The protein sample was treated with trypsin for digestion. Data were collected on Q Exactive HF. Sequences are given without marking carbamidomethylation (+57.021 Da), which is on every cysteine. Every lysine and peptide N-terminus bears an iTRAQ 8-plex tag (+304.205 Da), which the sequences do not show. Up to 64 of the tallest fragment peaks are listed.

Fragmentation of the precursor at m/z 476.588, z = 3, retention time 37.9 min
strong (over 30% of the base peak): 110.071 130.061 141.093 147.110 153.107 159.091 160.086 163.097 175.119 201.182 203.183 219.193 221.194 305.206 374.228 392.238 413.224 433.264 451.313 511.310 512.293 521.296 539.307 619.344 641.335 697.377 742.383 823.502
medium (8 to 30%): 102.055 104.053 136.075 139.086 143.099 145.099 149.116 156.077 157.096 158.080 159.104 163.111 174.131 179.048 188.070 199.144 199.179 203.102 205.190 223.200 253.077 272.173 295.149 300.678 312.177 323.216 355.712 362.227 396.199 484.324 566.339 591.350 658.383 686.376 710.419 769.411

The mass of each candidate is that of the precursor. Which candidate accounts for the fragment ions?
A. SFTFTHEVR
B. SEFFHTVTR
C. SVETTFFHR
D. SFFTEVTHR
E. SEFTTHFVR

Answer: D
b and y ion matches: 4 for A, 3 for B, 3 for C, 8 for D and 4 for E.

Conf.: 99%
Explained peaks: 102.06 immonium E | 110.07 immonium H | 175.12 y1 | 295.15 y2-NH3 | 312.18 y2 | 396.20 y3-NH3 | 413.22 y3 | 512.29 y4 | 521.30 b2-H2O | 539.31 b2 | 641.34 y5 | 658.38 a3 | 686.38 b3 | 742.38 y6 | 769.41 b4-H2O